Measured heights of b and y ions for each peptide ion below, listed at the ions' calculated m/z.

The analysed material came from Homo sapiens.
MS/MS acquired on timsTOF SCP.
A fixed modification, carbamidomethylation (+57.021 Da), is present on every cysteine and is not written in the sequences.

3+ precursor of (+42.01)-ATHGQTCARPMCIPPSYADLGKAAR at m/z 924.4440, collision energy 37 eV
(352.162,79) b3+
(502.310,32) y5+
(537.242,80) b5+
(561.759,100) b10++
(574.807,92) y11++
(615.394,84) y6+
(623.333,81) y12++
(627.279,51) b11++
(707.295,29) b12++
(730.421,56) y7+
(763.837,89) b13++
(798.320,77) b7+
(801.458,12) y8+
(964.521,43) y9+
(1118.045,92) y20++
(1245.659,29) y12+
(1518.773,12) y14+

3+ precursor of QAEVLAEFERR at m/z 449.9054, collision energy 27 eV
(200.103,36) b2+
(304.169,24) y4++
(331.220,15) y2+
(368.690,34) y5++
(404.209,37) y6++
(428.214,34) b4+
(460.263,23) y3+
(460.751,100) y7++
(510.285,49) y8++
(541.298,32) b5+
(574.807,74) y9++
(587.299,34) b10++
(610.325,19) y10++
(807.411,5) y6+
(920.495,27) y7+

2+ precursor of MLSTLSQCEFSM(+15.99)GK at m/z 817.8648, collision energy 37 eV
(245.132,42) b2+
(332.164,68) b3+
(351.170,60) y3+
(433.212,13) b4+
(438.202,98) y4+
(546.296,35) b5+
(585.270,42) y5+
(633.328,52) b6+
(714.313,11) y6+
(874.343,100) y7+
(1002.402,10) y8+
(1089.434,52) y9+
(1202.518,60) y10+
(1303.566,59) y11+

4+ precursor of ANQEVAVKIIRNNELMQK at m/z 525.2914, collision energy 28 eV
(275.171,81) y2+
(406.212,94) y3+
(542.257,35) b5+
(629.850,70) y10++
(693.898,100) y11++
(778.951,90) y13++
(828.485,50) y14++

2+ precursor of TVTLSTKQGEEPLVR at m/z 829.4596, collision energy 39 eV
(274.187,55) y2+
(302.171,84) b3+
(387.271,87) y3+
(484.324,77) y4+
(502.287,52) b5+
(603.335,64) b6+
(613.367,44) y5+
(731.430,88) b7+
(742.409,72) y6+
(799.431,49) y7+
(859.488,100) b8+
(916.510,58) b9+
(927.489,55) y8+
(1055.584,60) y9+
(1156.632,24) y10+

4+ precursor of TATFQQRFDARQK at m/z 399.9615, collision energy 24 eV
(460.757,59) y7++
(502.310,38) y4+
(524.786,47) y8++
(588.815,60) y9++
(617.337,70) y5+
(662.349,68) y10++
(712.873,100) y11++

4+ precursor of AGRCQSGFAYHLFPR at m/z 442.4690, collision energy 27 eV
(285.167,72) b3+
(335.195,68) y5++
(419.240,55) y3+
(525.780,83) y8++
(532.324,79) y4+
(554.290,100) y9++
(669.383,82) y5+
(832.446,64) y6+
(903.484,9) y7+

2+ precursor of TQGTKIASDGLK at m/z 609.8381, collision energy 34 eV
(230.114,24) b2+
(287.135,22) b3+
(317.218,100) y3+
(388.183,28) b4+
(432.245,15) y4+
(516.278,34) b5+
(519.277,26) y5+
(590.314,48) y6+
(629.362,12) b6+
(700.399,26) b7+
(703.398,45) y7+
(831.493,26) y8+
(989.563,35) y10+

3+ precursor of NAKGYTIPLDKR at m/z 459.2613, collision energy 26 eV
(303.214,37) y2+
(314.182,9) b3+
(314.692,42) y5++
(371.204,12) b4+
(374.703,10) b7++
(418.241,15) y3+
(423.229,13) b8++
(503.290,13) y8++
(531.325,24) y4+
(531.801,13) y9++
(534.267,26) b5+
(595.848,10) y10++
(601.332,20) b11++
(628.378,100) y5+
(631.367,9) y11++
(635.315,44) b6+
(741.462,9) y6+
(748.399,7) b7+
(958.536,5) b9+
(1005.573,4) y8+

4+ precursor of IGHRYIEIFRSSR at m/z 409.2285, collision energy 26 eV
(262.151,42) y2+
(326.680,39) y5++
(349.183,25) y3+
(383.222,69) y6++
(447.743,100) y7++
(464.273,16) b4+
(504.285,16) y8++
(505.284,55) y4+
(585.817,85) y9++
(627.336,12) b5+
(652.353,27) y5+
(869.463,31) b7+